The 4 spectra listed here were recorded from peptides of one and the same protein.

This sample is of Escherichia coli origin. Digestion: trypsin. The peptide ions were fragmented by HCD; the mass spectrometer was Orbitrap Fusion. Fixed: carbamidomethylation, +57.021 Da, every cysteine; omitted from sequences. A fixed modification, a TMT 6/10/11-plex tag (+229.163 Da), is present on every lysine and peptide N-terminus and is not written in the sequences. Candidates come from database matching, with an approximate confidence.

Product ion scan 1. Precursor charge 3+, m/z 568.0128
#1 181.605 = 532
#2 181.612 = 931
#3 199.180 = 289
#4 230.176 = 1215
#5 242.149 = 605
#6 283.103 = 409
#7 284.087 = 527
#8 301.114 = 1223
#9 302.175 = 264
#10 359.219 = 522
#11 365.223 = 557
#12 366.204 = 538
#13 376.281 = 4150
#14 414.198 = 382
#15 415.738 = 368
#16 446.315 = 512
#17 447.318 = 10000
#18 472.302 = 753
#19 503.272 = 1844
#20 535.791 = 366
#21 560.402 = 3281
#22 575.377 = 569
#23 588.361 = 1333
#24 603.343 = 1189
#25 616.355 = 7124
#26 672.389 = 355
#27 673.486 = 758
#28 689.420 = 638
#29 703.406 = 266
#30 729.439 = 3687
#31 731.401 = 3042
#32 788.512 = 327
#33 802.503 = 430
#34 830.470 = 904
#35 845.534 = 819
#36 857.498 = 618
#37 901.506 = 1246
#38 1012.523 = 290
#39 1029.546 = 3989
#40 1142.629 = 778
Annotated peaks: IQ internal at 242.149, QGD internal at 301.114, b(1) at 359.219, y(1) at 376.281, y(2) at 447.318, b(3) at 503.272, y(3) at 560.402, a(4) at 588.361, b(4) at 616.355, y(4) at 673.486, b(5) at 729.439, y(5) at 788.512, y(6) at 845.534, b(6) at 857.498, b(8)-NH3 at 1012.523, b(8) at 1029.546, b(9) at 1142.629
Match: ESGIIQGDLIAK
How sure: almost certain

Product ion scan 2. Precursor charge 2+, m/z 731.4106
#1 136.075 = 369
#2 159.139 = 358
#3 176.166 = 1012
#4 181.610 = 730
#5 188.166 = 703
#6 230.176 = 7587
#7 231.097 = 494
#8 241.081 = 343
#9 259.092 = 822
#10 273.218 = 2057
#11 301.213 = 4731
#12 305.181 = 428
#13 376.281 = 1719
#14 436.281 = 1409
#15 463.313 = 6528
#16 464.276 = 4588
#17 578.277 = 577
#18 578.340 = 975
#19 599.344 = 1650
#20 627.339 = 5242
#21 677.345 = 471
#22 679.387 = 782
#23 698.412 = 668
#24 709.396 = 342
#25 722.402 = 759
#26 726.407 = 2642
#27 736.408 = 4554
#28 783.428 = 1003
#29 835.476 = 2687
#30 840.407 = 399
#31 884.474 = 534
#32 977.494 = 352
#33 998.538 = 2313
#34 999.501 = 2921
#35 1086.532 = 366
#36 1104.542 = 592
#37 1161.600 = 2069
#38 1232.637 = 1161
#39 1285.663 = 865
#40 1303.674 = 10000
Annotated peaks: Y immonium at 136.075, a(1) at 273.218, b(1) at 301.213, y(1) at 376.281, a(2) at 436.281, y(2) at 463.313, b(2) at 464.276, y(3) at 578.340, a(3) at 599.344, b(3) at 627.339, y(4) at 679.387, a(4) at 698.412, prec-H2O++ at 722.402, b(4) at 726.407, y(5) at 736.408, b(5) at 783.428, y(6) at 835.476, b(6) at 884.474, y(7) at 998.538, b(7) at 999.501, b(8) at 1086.532, y(8) at 1161.600
Match: AYYVGTDSK
How sure: almost certain

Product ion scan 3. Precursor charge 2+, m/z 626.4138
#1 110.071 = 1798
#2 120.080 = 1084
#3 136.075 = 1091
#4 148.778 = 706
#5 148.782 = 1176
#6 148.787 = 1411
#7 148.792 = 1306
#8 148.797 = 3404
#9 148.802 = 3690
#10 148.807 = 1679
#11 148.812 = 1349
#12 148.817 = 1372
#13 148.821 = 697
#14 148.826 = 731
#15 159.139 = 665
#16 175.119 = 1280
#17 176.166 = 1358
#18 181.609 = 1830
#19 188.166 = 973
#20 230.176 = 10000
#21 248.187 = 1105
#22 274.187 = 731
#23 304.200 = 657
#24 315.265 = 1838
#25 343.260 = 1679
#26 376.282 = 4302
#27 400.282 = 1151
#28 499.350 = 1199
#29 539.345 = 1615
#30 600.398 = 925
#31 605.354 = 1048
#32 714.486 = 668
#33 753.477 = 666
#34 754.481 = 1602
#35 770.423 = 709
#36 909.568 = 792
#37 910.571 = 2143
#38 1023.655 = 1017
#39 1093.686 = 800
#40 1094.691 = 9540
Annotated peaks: Y immonium at 136.075, a(1) at 315.265, b(1) at 343.260, y(1) at 376.282, b(2) at 400.282, b(3) at 499.350, y(2) at 539.345, b(4) at 600.398, y(4) at 753.477, y(6) at 909.568
Match: IGVTIYK
How sure: almost certain

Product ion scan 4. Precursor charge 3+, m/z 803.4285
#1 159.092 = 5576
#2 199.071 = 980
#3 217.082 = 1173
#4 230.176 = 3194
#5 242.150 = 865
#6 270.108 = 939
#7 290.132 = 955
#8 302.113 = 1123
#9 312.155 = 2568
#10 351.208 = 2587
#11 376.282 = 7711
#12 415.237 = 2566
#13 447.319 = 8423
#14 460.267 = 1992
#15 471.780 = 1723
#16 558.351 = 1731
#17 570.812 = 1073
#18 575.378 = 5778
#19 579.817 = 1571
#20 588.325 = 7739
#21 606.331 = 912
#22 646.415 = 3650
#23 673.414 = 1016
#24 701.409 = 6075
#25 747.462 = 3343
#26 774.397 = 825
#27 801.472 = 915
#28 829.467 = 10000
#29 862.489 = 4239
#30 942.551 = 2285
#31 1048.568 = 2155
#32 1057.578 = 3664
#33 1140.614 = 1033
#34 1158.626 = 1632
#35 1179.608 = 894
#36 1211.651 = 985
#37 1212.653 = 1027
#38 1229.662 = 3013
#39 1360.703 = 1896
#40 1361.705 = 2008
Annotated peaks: W immonium at 159.092, DT-H2O internal at 199.071, DT internal at 217.082, QL internal at 242.150, WD internal at 302.113, y(1) at 376.282, y(2) at 447.319, b(2) at 460.267, y(3)-NH3 at 558.351, y(3) at 575.378, b(3) at 588.325, y(4) at 646.415, a(4) at 673.414, b(4) at 701.409, y(5) at 747.462, a(5) at 801.472, b(5) at 829.467, y(6) at 862.489, b(6) at 942.551, y(7) at 1048.568, b(7) at 1057.578, b(8)-H2O at 1140.614, b(8) at 1158.626, y(8) at 1179.608, b(9)-H2O at 1211.651, b(9)-NH3 at 1212.653, b(9) at 1229.662, b(10) at 1360.703, b(10) M+1 at 1361.705
Match: TEQLQLDTAMWDTAQAK
How sure: almost certain

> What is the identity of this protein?
D-galactose/methyl-galactoside binding periplasmic protein MglB (mglB, P0AEE5).

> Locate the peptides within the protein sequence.
IGVTIYK (28-34), AYYVGTDSK (128-136), ESGIIQGDLIAK (137-148), TEQLQLDTAMWDTAQAK (196-212).

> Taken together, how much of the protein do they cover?
covered=45; length=332 residues; coverage=14%